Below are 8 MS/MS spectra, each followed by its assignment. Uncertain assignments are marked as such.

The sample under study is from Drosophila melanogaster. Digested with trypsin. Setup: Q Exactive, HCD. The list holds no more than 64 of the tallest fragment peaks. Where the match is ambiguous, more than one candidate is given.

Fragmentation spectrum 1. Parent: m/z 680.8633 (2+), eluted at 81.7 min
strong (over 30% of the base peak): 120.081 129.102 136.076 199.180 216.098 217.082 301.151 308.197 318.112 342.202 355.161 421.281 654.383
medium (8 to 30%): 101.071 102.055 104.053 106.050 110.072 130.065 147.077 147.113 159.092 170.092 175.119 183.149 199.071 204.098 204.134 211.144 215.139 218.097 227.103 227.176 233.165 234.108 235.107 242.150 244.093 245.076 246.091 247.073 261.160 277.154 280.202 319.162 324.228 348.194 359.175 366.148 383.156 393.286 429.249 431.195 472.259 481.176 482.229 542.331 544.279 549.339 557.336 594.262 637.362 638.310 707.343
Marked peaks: 654.383 (y(6)), 308.197 (int. PPI), 136.076 (Y immonium), 216.098 (y(2)-H2O), 421.281 (int. PPII), 217.082 (y(2)-NH3), 318.112 (int. DMA), 199.180 (a(2)), 342.202 (b(3)), 101.071 (Q immonium), 234.108 (y(2)), 227.176 (b(2)), 549.339 (int. PPIIQ), 431.195 (int. LDMA), 104.053 (M immonium), 481.176 (int. DMAY), 707.343 (b(6)), 366.148 (int. MAY), 106.050 (y(1)), 324.228 (int. PII), 544.279 (b(5)), 637.362 (y(6)-NH3)
Peptide call: LLDMAYPPIIQS (very high)
Modified residues: none
Protein match: FACT complex subunit spt16 (dre4, Q8IRG6)
Protein positions: 239-250
Measured neutral mass: 1359.712 Da
Stretches of unproven order: M4-A5, P7-I10

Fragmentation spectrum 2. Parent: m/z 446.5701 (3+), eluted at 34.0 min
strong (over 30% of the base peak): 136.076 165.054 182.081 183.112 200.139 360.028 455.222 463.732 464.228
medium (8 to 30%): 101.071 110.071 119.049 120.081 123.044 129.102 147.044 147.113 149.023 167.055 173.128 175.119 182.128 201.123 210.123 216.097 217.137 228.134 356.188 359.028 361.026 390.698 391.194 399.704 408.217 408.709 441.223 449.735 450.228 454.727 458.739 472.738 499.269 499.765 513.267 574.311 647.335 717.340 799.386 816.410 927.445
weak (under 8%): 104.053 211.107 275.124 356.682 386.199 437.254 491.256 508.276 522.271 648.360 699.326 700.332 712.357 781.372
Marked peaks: 136.076 (Y immonium), 182.081 (y(1)), 464.228 (b(8)-NH3(2+)), 463.732 (b(8)-H2O(2+)), 200.139 (a(2)), 408.709 (b(7)(2+)), 399.704 (b(7)-H2O(2+)), 110.071 (H immonium), 101.071 (a(1)), 472.738 (b(8)(2+)), 228.134 (b(2)), 816.410 (b(7)), 210.123 (b(2)-H2O), 927.445 (b(8)-NH3), 799.386 (b(7)-NH3), 574.311 (b(5)-H2O), 356.188 (b(6)-H2O(2+)), 513.267 (b(9)-H2O(2+)), 216.097 (int. SQ), 522.271 (b(9)(2+)), 712.357 (b(6)-NH3), 356.682 (b(6)-NH3(2+)), 211.107 (b(2)-NH3), 437.254 (b(4)-H2O), 275.124 (int. HH)
Peptide call: QVVQHHSQVIY (very high)
Modified residues: none
Protein match: Small ribosomal subunit protein eS25 (RpS25, P48588)
Protein positions: 98-108
Measured neutral mass: 1336.688 Da
Stretches of unproven order: Q1-V2, V3-S7

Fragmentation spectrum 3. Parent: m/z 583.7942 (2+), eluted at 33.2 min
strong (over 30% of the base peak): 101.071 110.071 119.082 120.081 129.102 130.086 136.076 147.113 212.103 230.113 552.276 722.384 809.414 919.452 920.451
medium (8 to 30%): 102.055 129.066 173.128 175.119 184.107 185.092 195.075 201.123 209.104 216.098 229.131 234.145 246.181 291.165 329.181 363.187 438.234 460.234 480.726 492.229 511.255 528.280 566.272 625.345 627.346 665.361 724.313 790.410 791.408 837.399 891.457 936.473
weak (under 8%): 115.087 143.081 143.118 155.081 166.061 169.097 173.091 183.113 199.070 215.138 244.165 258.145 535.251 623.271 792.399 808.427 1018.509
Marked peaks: 129.102 (y(1)-H2O), 230.113 (b(2)), 147.113 (y(1)), 130.086 (y(1)-NH3), 101.071 (Q immonium), 212.103 (b(2)-H2O), 936.473 (y(8)), 102.055 (E immonium), 724.313 (y(6)), 837.399 (y(7)), 363.187 (y(3)), 329.181 (b(3)), 492.229 (y(4)), 623.271 (y(5)), 258.145 (y(2)-H2O)
Peptide call: TQVITMESEK isolated at M+1 (very high)
Modified residues: none
Protein match: Kismet, isoform C (kis, B7Z002)
Protein positions: 2555-2564
Measured neutral mass: 1165.574 Da (M+1 peak)
Stretches of unproven order: T1-Q2, S8-E9

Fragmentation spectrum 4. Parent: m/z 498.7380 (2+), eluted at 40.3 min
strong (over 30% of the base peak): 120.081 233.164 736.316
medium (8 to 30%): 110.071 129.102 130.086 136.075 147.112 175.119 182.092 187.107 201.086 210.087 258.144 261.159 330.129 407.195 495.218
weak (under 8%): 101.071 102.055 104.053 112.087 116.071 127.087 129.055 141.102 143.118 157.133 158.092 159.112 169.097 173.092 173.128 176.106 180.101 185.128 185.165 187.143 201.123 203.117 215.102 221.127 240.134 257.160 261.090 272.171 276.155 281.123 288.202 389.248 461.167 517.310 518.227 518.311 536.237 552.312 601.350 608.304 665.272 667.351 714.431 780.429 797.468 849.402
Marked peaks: 120.081 (F immonium), 233.164 (a(2)), 736.316 (y(6)), 129.102 (y(1)-H2O), 147.112 (y(1)), 330.129 (int. AEE), 258.144 (y(2)-H2O), 130.086 (y(1)-NH3), 201.086 (int. AE), 261.159 (b(2)), 407.195 (y(3)), 849.402 (y(7)), 276.155 (y(2)), 157.133 (int. LA-CO), 536.237 (y(4)), 665.272 (y(5)), 102.055 (E immonium), 261.090 (int. EM), 104.053 (M immonium), 173.092 (int. AE-CO), 461.167 (int. AEEM), 185.128 (int. LA), 518.227 (y(4)-H2O)
Peptide call: FLAEEMEK (very high)
Modified residues: none
Measured neutral mass: 995.461 Da
Stretches of unproven order: none

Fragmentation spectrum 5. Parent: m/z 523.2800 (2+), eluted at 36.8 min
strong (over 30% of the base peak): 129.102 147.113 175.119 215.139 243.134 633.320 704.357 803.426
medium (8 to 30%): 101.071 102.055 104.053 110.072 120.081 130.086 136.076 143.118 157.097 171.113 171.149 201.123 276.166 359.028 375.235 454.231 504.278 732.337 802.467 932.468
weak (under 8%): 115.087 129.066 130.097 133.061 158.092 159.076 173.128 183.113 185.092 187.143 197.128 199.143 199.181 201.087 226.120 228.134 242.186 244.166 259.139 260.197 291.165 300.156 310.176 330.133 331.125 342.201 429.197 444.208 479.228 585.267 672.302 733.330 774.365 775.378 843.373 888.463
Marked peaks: 803.426 (y(7)), 215.139 (a(2)), 243.134 (b(2)), 704.357 (y(6)), 633.320 (y(5)), 175.119 (y(1)), 504.278 (y(4)), 932.468 (y(8)), 102.055 (E immonium), 375.235 (y(3)), 201.123 (int. VT), 143.118 (int. VA-CO), 171.113 (int. VA), 276.166 (y(2)), 342.201 (b(3)), 259.139 (y(2)-NH3), 201.087 (int. AE), 158.092 (y(1)-NH3), 429.197 (int. EVAE), 183.113 (int. VT-H2O), 300.156 (int. EVA), 173.128 (int. VT-CO)
Peptide call: LEVAEEVTR (very high)
Modified residues: none
Protein match: RNA polymerase II transcriptional coactivator (Ssb-c31a, Q9VLR5)
Protein positions: 98-106
Measured neutral mass: 1044.545 Da
Stretches of unproven order: none

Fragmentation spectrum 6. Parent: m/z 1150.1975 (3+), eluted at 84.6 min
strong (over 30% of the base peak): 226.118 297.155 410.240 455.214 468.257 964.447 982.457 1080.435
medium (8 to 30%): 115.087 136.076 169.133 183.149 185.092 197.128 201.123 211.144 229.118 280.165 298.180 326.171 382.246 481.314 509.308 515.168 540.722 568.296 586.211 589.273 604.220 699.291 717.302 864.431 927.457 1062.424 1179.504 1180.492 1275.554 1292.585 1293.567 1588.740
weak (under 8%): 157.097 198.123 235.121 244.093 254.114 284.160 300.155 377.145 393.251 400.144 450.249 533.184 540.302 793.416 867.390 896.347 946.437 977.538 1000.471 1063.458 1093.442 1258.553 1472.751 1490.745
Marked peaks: 1080.435 (y(10)), 297.155 (int. PQA), 226.118 (y(4)-NH3(2+)), 455.214 (int. PVEE), 982.457 (y(10)-H3PO4), 410.240 (int. LPQA), 468.257 (y(4)), 568.296 (int. PVEEL), 509.308 (int. PQALV), 326.171 (int. PVE), 169.133 (int. PV-CO), 183.149 (int. LP-CO), 1062.424 (y(10)-H2O), 197.128 (int. PV), 540.722 (y(10)(2+)), 1179.504 (y(11)), 1293.567 (b(13)), 586.211 (b(7)-H2O), 717.302 (b(8)), 211.144 (int. LP), 1588.740 (y(15)), 201.123 (int. SL), 604.220 (b(7)), 699.291 (b(8)-H2O), 1275.554 (b(13)-H2O), 1292.585 (y(12)), 185.092 (int. PS), 515.168 (b(6)-H2O), 229.118 (int. VE), 244.093 (int. DGA), 533.184 (b(6)), 450.249 (y(4)-H2O), 896.347 (y(8)), 284.160 (int. VPS), 235.121 (int. PH), 400.144 (b(5)-H2O), 377.145 (int. FND), 1093.442 (b(11)), 300.155 (int. DAL), 157.097 (int. PS-CO)
Peptide call: SSDGADALFNDSLPVEELPQALVPSSSSS(ph)PHSK (low); or SSDGADALFNDSLPVEELPQALVPSSSS(ph)SPHSK (very low); or SSDGADALFNDSLPVEELPQALVPSSS(ph)SSPHSK (very low); or SSDGADALFNDSLPVEELPQALVPSS(ph)SSSPHSK (very low)
Protein match: IP09819p (Dmel\CG15602, Q4QQ70)
Protein positions: 89-121
Measured neutral mass: 3447.571 Da

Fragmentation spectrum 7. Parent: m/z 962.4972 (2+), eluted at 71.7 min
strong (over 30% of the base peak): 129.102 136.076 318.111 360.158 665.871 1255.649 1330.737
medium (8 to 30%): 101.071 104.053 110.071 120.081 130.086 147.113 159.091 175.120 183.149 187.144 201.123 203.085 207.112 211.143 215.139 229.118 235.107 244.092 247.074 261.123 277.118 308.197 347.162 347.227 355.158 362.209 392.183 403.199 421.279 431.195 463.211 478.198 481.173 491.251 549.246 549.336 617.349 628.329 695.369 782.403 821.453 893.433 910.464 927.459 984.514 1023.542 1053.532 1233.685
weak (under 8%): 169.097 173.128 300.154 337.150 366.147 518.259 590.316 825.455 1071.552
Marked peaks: 665.871 (y(13)(2+)), 1330.737 (y(13)), 136.076 (Y immonium), 318.111 (int. DMA), 360.158 (b(3)), 129.102 (y(1)-H2O), 229.118 (b(2)), 104.053 (M immonium), 147.113 (y(1)), 431.195 (b(4)), 1233.685 (y(12)), 782.403 (y(8)), 1023.542 (y(10)), 421.279 (int. PPII), 201.123 (a(2)), 183.149 (int. PI-CO), 247.074 (int. DM), 130.086 (y(1)-NH3), 308.197 (int. PPI), 910.464 (y(9)), 203.085 (int. MA), 211.143 (int. PI), 101.071 (Q immonium), 617.349 (y(12)(2+)), 235.107 (int. AY), 893.433 (y(9)-NH3), 481.173 (int. DMAY), 549.336 (int. PPIIQ), 403.199 (a(4)), 695.369 (y(7)), 207.112 (int. AY-CO), 347.227 (y(3)), 261.123 (int. YP), 366.147 (int. MAY)
Peptide call: LDMAYPPIIQSGGAYSLK (very high)
Modified residues: none
Protein match: FACT complex subunit spt16 (dre4, Q8IRG6)
Protein positions: 240-257
Measured neutral mass: 1922.980 Da
Stretches of unproven order: L1-D2, P7-I8, G12-Y15, S16-L17

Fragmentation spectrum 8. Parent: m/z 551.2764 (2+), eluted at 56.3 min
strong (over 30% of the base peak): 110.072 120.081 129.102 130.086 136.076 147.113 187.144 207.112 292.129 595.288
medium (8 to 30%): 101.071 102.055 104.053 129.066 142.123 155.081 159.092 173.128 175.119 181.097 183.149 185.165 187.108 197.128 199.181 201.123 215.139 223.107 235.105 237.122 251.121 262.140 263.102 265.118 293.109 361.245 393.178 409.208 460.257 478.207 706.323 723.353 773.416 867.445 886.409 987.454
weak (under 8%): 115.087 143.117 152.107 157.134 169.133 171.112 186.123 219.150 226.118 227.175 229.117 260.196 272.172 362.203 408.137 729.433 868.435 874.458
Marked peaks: 136.076 (Y immonium), 120.081 (F immonium), 129.102 (y(1)-H2O), 187.144 (a(2)), 147.113 (y(1)), 130.086 (y(1)-NH3), 595.288 (y(4)), 292.129 (int. YQ), 215.139 (b(2)), 409.208 (y(3)), 262.140 (y(2)), 101.071 (Q immonium), 886.409 (y(6)), 987.454 (y(7)), 265.118 (int. TY), 706.323 (y(5)-NH3), 237.122 (int. TY-CO), 393.178 (int. TYQ), 197.128 (b(2)-H2O), 159.092 (W immonium), 263.102 (int. FD), 723.353 (y(5)), 478.207 (int. YQW)
Peptide call: ITYQWFDK isolated at M+1 (very high)
Modified residues: none
Measured neutral mass: 1100.538 Da (M+1 peak)
Stretches of unproven order: none